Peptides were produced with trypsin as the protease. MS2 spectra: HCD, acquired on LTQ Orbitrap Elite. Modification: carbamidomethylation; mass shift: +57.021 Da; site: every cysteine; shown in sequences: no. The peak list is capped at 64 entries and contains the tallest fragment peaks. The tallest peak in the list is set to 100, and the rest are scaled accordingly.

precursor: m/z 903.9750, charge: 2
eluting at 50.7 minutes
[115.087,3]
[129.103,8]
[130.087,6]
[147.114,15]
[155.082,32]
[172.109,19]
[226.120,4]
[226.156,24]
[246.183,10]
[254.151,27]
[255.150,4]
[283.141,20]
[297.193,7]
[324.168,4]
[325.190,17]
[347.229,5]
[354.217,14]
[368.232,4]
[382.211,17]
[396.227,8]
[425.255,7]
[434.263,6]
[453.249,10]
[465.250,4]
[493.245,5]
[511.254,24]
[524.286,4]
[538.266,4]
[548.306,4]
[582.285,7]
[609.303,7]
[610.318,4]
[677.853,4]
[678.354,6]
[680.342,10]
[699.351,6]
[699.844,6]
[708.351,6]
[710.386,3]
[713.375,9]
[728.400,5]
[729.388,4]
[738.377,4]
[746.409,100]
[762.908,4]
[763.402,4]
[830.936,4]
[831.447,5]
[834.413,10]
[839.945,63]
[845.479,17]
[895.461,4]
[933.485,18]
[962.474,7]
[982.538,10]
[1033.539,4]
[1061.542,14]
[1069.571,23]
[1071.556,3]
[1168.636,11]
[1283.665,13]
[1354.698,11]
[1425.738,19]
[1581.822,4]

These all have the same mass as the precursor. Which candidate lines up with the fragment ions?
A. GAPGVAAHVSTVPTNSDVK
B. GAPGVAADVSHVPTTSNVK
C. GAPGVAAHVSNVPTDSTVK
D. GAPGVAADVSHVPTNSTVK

Answer: D
Matched b and y ion counts: 16 for A, 24 for B, 17 for C and 26 for D.

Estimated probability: 99%
Matched peaks: 129.103 = y1-H2O, 130.087 = y1-NH3, 147.114 = y1, 155.082 = internal-PG, 226.120 = b3, 246.183 = y2, 254.151 = internal-PGV, 283.141 = b4, 324.168 = internal-VSH, 325.190 = internal-APGV, 347.229 = y3, 354.217 = a5, 382.211 = b5, 396.227 = internal-PGVAA, 425.255 = a6, 434.263 = y4, 453.249 = b6, 511.254 = internal-PGVAAD, 524.286 = b7, 548.306 = y5, 677.853 = y13++, 678.354 = y13++ 13C, 710.386 = a9, 713.375 = y14++, 728.400 = y7-H2O, 729.388 = y7-NH3, 738.377 = b9, 746.409 = y7, 762.908 = y15++, 830.936 = y17-H2O++, 839.945 = y17++, 845.479 = y8, 895.461 = parent-NH3++, 962.474 = b11, 982.538 = y9, 1061.542 = b12, 1069.571 = y10, 1168.636 = y11, 1283.665 = y12, 1354.698 = y13, 1425.738 = y14, 1581.822 = y16